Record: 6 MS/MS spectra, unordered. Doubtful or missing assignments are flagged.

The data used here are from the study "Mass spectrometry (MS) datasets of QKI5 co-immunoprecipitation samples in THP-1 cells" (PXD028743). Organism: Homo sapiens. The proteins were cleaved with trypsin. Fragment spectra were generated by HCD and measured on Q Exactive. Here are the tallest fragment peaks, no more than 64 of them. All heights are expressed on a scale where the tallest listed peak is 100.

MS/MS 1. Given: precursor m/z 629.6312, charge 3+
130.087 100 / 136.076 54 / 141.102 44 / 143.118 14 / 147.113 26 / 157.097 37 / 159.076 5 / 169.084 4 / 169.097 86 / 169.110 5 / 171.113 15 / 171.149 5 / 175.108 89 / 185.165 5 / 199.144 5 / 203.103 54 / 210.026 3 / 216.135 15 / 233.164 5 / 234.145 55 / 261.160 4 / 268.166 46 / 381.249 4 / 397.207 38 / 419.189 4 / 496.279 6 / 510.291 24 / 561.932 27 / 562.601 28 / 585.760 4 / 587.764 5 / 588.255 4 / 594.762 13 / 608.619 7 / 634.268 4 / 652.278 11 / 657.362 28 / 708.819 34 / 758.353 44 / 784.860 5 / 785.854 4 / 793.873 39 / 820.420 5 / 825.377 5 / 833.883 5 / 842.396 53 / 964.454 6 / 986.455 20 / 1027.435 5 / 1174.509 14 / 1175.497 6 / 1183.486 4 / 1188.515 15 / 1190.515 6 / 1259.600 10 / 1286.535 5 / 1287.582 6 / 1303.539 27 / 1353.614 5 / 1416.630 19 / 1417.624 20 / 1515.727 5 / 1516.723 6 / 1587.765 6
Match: unidentified

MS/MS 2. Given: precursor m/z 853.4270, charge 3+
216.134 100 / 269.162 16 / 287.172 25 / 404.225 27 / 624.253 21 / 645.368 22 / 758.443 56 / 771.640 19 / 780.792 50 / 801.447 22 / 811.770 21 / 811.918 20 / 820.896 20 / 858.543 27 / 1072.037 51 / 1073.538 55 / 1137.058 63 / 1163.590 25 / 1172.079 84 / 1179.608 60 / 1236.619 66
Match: SKAEAESLYQSKYEE[Carbamidomethyl]LQITAGR
Assignment confidence: 15%
Could also be: SKAEAESLYQSKYE[Carbamidomethyl]ELQITAGR (confidence 10%); SKAEAE[Carbamidomethyl]SLYQSKYEELQITAGR (confidence 5%)
These differ only in where the modification sits.
Explained peaks under the best match:
216.134: b2
1172.079: y20^2
1236.619: y10
758.443: y7
1072.037: y18^2
404.225: y4
287.172: b3
645.368: y6
269.162: b3-18

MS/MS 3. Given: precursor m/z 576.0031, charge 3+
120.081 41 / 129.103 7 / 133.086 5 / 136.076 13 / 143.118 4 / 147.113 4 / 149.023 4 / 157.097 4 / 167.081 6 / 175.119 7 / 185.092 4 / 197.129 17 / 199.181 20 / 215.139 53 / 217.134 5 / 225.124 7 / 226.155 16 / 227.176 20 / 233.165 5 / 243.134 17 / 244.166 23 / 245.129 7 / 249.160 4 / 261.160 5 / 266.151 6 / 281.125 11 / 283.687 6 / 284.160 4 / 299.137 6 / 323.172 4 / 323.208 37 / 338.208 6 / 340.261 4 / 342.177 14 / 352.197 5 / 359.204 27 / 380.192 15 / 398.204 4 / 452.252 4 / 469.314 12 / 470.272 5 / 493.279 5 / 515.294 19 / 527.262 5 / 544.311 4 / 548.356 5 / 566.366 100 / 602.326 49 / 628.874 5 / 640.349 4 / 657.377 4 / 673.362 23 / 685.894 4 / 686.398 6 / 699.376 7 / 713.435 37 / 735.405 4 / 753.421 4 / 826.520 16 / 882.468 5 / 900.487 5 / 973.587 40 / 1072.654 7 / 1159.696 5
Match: ELLGGPSVFIFPPKPK
Assignment confidence: 50%
Could also be: ELLGGPSVFLFPPKPK (confidence 50%)
Leucine and isoleucine cannot be told apart here.
Explained peaks under the best match:
566.366: y5
215.139: a2
120.081: Imm-F
973.587: y8
713.435: y6
323.208: internal PPK
244.166: y2
199.181: internal LL-28
227.176: internal LL
243.134: b2
826.520: y7
226.155: y2-18
469.314: y4
245.129: internal FP
1072.654: y9
129.103: y1-18
225.124: b2-18
299.137: internal GGPS
266.151: internal PSV-18
283.687: y5^2
167.081: internal PS-18
338.208: b3-18
686.398: y13^2+i
233.165: internal FI-28
628.874: y11^2
1159.696: y10
900.487: b9
217.134: internal FP-28
882.468: b9-18
261.160: internal FI
185.092: internal PS
753.421: b8
157.097: internal PS-28
544.311: internal PSVFI
685.894: y13^2
452.252: b5-18
735.405: b8-18
147.113: y1
284.160: internal PSV

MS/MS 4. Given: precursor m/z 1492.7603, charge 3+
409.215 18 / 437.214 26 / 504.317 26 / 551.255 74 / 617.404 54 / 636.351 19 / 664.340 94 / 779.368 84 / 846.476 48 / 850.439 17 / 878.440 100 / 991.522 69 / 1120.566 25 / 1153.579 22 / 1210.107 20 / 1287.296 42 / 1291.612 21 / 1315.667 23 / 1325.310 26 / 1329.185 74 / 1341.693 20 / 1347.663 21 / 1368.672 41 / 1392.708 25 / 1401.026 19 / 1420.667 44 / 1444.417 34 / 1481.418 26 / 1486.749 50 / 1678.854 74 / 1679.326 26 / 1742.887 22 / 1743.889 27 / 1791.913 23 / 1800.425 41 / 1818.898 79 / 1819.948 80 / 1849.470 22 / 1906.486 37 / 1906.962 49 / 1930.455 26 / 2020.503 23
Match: LGEHNIDVLEGNEQFINAAKIITHPNFNGNTLDNDIMLIK with an M+1 precursor
Assignment confidence: 45%
Could also be: LGEHNIDVLEGNEQFINAAKIITHPNFN[Deamidated]GNTLDNDIMLIK (confidence 15%); LGEHNIDVLEGNEQFINAAKIITHPNFNGN[Deamidated]TLDNDIMLIK (confidence 10%); LGEHNIDVLEGNEQFIN[Deamidated]AAKIITHPNFNGNTLDNDIMLIK (confidence 5%)
Explained peaks under the best match:
878.440: b8
664.340: b6
779.368: b7
1818.898: y16
551.255: b5
1329.185: b24^2
991.522: b9
617.404: y5
1486.749: parent-17^3
846.476: y7
1420.667: b13
1906.486: y34^2
437.214: b4
504.317: y4
1120.566: b10
1392.708: y37^3
1742.887: y31^2
1153.579: b21^2
1291.612: b12
409.215: a4
850.439: a8

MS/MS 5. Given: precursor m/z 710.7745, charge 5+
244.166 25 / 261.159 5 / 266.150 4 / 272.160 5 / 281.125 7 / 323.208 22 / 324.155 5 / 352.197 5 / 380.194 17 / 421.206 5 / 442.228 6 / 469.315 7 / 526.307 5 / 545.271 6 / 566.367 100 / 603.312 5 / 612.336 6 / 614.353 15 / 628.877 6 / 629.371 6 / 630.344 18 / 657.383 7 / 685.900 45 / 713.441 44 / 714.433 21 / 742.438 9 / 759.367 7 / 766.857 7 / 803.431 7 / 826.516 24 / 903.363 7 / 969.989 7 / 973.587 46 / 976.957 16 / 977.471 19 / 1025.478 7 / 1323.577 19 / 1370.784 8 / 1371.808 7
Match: DKTVAPSTC[Carbamidomethyl]SKPTC[Carbamidomethyl]PPPELLGGPSVFIFPPKPK
Assignment confidence: 90%
Calculated monoisotopic mass: 3548.8411 Da | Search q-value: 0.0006 | Peptide ends: one end was not made by the enzyme
Explained peaks:
566.367: y5
973.587: y8
685.900: y13^2
713.441: y6
244.166: y2
826.516: y7
323.208: internal PPK
742.438: y14^2
1370.784: y13
469.315: y4
657.383: y12^2
1025.478: b19-17^2
628.877: y11^2
612.336: b6
421.206: internal PPPE
261.159: internal FI
324.155: internal PPE
272.160: internal TVA

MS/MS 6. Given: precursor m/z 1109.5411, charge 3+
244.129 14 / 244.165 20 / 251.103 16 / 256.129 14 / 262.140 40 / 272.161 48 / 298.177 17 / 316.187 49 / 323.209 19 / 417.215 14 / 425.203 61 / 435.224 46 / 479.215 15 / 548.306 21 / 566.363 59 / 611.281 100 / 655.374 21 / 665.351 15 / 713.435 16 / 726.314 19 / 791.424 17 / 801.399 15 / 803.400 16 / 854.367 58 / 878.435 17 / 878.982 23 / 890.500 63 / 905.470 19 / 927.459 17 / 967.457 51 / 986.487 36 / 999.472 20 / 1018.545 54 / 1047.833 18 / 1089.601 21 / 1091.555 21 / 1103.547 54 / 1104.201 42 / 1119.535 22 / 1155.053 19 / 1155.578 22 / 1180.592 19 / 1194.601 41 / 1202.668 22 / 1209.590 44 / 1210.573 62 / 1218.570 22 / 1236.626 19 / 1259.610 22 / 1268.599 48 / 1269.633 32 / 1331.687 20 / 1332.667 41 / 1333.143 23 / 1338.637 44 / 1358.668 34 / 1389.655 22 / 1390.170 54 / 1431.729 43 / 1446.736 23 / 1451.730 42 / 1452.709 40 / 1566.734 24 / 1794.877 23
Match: LASYLDKVQALEEANN[Deamidated]DLENKIQDWYDK
Assignment confidence: 55%
Could also be: LASYLDKVQALEEAN[Deamidated]NDLENKIQDWYDK (confidence 35%)
These differ only in where the modification sits.
Explained peaks under the best match:
611.281: y4
890.500: b8
425.203: y3
854.367: y6
1018.545: b9
1103.547: parent-18^3
1390.170: y23^2
967.457: y7
1268.599: y21^2
272.161: b3
435.224: b4
1338.637: y10
1209.590: y9
1451.730: y11
1332.667: y22^2
262.140: y2
986.487: b18-17^2
1358.668: b24^2
1566.734: y12
1259.610: y21-18^2
1202.668: b11
1119.535: y18^2
548.306: b5
1089.601: b10
244.165: a3
1155.053: y19^2
726.314: y5
1180.592: b21^2
791.424: b7
251.103: internal SY
479.215: internal SYLD
244.129: y2-18
417.215: b4-18